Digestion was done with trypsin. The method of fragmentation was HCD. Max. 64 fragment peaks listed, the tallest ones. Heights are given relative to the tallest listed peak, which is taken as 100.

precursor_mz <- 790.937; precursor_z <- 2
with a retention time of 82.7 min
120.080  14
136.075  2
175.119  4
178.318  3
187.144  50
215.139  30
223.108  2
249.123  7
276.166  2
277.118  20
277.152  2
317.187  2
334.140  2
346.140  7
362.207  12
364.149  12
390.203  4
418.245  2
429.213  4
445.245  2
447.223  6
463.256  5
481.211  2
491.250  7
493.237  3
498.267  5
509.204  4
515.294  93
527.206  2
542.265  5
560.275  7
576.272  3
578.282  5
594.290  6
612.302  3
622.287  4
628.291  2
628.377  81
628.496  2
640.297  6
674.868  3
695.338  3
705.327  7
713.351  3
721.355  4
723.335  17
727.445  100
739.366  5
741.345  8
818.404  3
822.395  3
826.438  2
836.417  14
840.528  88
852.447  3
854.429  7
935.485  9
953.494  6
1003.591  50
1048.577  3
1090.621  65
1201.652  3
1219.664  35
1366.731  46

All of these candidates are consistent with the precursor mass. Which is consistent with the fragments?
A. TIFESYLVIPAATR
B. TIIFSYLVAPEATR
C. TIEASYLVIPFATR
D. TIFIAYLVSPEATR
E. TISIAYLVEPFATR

Choose A, TIFESYLVIPAATR. Matched b and y ion counts: 17 for A, 4 for B, 4 for C, 6 for D and 4 for E.

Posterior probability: 0.99
Matched peaks:
120.080,imm(F)
136.075,imm(Y)
175.119,y(1)
187.144,a(2)
215.139,b(2)
249.123,int(FE-CO)
276.166,y(2)
277.118,int(FE)
277.152,int(YL)
346.140,int(FES-H2O)
362.207,b(3)
364.149,int(FES)
390.203,int(IFE)
463.256,a(4)
491.250,b(4)
498.267,y(5)-NH3
515.294,y(5)
560.275,b(5)-H2O
578.282,b(5)
628.377,y(6)
674.868,y(12)-H2O²⁺
713.351,a(6)
723.335,b(6)-H2O
727.445,y(7)
741.345,b(6)
826.438,a(7)
836.417,b(7)-H2O
840.528,y(8)
854.429,b(7)
935.485,b(8)-H2O
953.494,b(8)
1003.591,y(9)
1048.577,b(9)-H2O
1090.621,y(10)
1201.652,y(11)-H2O
1219.664,y(11)
1366.731,y(12)